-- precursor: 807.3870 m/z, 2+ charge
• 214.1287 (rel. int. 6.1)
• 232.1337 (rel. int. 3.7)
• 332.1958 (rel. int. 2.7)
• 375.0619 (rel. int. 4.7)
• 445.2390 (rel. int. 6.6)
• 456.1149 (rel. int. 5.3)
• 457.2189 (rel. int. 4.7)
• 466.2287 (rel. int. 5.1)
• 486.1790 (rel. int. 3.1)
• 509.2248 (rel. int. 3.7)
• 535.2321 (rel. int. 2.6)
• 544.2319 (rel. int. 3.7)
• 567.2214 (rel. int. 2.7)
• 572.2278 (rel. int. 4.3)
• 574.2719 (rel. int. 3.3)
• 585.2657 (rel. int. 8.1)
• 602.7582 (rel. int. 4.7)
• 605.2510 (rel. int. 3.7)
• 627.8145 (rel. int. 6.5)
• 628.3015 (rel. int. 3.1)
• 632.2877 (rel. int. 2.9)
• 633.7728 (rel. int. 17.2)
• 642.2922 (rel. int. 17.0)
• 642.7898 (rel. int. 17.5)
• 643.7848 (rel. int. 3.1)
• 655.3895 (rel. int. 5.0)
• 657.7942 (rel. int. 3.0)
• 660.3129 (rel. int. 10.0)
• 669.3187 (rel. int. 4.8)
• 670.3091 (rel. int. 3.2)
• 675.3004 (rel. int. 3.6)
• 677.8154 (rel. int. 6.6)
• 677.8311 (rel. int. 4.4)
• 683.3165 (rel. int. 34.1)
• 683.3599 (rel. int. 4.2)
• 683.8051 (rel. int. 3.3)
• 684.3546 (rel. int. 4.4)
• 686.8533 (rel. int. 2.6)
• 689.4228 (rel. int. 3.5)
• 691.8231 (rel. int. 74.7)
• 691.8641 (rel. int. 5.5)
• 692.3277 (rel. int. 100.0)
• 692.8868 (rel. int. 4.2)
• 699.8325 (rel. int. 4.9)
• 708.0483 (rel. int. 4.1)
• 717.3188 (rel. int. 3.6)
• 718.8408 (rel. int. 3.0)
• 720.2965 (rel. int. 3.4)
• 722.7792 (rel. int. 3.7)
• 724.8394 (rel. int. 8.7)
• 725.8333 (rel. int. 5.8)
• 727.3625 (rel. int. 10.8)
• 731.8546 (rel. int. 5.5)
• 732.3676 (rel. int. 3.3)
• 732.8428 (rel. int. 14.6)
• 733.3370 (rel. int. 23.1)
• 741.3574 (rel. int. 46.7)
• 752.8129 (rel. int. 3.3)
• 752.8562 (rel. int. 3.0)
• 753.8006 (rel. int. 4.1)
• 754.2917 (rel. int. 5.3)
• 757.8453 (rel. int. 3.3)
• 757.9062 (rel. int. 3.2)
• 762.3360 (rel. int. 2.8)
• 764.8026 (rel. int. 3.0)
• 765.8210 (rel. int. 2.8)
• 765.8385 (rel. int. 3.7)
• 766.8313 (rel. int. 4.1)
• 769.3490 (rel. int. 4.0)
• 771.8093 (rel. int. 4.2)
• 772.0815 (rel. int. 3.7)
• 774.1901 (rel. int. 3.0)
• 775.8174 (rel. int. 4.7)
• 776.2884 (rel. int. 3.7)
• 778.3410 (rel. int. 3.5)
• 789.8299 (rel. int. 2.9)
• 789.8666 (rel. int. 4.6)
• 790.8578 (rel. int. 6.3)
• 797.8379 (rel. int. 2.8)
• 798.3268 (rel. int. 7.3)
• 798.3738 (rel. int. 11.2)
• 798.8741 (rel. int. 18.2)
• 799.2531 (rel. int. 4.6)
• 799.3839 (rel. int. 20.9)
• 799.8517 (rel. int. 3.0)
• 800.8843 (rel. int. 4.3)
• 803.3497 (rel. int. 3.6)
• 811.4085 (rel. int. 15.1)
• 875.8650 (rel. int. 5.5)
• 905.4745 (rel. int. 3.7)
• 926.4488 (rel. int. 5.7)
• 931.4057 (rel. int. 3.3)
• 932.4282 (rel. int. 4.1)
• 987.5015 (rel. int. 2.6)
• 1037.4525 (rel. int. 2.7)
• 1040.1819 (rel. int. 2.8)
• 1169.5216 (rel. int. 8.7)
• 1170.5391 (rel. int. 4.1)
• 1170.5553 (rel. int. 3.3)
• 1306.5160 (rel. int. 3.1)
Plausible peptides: {"GRQNQVQDNENVVN": 0.99}
Elemental formula: C63H104N24O26; Monoisotopic mass: 1612.7554 Da; Matched intensity: 53%; Protein match: Fibrinogen beta chain (FGB, P02676); Location: 134-147; Species: Bos taurus; Order taken from the database: G1-R2, Q3-V6
Fragment ions:
mz,ion
445.2390,y(4)
574.2719,y(5)
803.3497,y(7)
931.4057,y(8)
214.1287,b(2)
683.3599,b(6)
811.4085,b(7)
926.4488,b(8)
1169.5216,b(10)
585.2657,b(10)²⁺
642.2922,b(11)²⁺
691.8231,b(12)²⁺
741.3574,b(13)²⁺
670.3091,y(6)-H2O
633.7728,b(11)-NH3²⁺
683.3165,b(12)-NH3²⁺
732.8428,b(13)-NH3²⁺
798.3738,precursor-H2O²⁺
798.8741,precursor-NH3²⁺
642.7898,b(11)²⁺+i
692.3277,b(12)²⁺+i

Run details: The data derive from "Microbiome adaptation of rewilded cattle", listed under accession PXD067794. The sample derives from Bos taurus. For digestion, trypsin was used. Mass spectrometer used: timsTOF Pro.